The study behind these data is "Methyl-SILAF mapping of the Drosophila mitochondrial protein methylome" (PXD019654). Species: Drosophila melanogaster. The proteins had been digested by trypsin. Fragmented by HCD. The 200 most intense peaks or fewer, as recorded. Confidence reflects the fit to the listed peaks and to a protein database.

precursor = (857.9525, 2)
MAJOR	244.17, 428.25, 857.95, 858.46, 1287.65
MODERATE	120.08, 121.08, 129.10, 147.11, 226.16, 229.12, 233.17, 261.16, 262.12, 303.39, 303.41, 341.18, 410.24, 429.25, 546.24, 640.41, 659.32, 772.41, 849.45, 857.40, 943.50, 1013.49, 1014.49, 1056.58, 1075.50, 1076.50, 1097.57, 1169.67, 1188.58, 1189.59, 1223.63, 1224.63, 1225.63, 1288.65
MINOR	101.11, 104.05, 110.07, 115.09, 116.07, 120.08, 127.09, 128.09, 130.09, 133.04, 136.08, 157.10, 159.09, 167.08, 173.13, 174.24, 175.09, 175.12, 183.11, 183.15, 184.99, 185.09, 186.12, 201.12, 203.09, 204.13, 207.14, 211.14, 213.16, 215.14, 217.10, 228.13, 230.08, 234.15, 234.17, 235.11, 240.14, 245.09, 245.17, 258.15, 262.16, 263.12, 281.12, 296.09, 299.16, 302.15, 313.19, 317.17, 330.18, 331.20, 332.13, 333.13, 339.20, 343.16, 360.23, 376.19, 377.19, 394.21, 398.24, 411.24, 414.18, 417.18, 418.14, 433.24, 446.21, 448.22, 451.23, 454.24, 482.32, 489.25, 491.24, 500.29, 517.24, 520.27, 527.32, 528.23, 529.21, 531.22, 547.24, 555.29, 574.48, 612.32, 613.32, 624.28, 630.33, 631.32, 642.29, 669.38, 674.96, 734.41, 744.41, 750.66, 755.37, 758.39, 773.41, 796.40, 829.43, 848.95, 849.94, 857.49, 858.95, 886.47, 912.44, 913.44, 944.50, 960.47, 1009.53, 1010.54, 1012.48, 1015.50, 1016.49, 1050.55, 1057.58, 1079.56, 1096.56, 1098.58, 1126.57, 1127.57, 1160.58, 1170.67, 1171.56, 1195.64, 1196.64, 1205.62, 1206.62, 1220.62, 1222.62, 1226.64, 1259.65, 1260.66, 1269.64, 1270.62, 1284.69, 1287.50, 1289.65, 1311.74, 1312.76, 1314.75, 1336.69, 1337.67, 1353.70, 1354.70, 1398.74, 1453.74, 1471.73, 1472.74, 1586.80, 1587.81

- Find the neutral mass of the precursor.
  Mass (neutral) 1713.890 Da, computed as (m/z − 1.00728) × 2.

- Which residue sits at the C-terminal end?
  Residue: lysine (K).

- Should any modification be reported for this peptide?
  Nope.

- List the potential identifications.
  KGMNDLLGMDLVPSPK
Estimated confidence: 99%
Other possibilities: none found

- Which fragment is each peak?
  101.11: a1
104.05: immonium M
129.10: y1-H2O
130.09: y1-NH3
147.11: y1
157.10: int. PS-CO
167.08: int. PS-H2O
185.09: int. PS
186.12: b2
201.12: int. DL-CO
213.16: int. LV
226.16: y2-H2O
229.12: int. DL
230.08: int. ND
244.17: y2
245.17: y2 isotope
299.16: b3-H2O
302.15: int. LGM
313.19: y3-H2O
317.17: b3
331.20: y3
343.16: int. NDL
410.24: y4-H2O
411.24: y4-H2O isotope
414.18: b4-NH3
417.18: int. LGMD
418.14: int. GMND
428.25: y4
429.25: y4 isotope
527.32: y5
528.23: b5-H2O
529.21: b5-NH3
546.24: b5
547.24: b5 isotope
631.32: a6
640.41: y6
642.29: b6-NH3
659.32: b6
744.41: a7
755.37: b7-NH3
772.41: b7
773.41: b7 isotope
829.43: b8
848.95: prec-H2O 2+
849.45: prec-NH3 2+
857.95: prec 2+
886.47: y8
943.50: y9
944.50: y9 isotope
960.47: b9
1056.58: y10
1057.58: y10 isotope
1075.50: b10
1076.50: b10 isotope
1160.58: a11
1169.67: y11
1170.67: y11 isotope
1171.56: b11-NH3
1188.58: b11
1189.59: b11 isotope
1259.65: a12
1260.66: a12 isotope
1269.64: b12-H2O
1270.62: b12-NH3
1284.69: y12
1287.65: b12
1288.65: b12 isotope
1289.65: b12 2nd isotope
1398.74: y13
1471.73: b14
1472.74: b14 isotope
1586.80: y15
1587.81: y15 isotope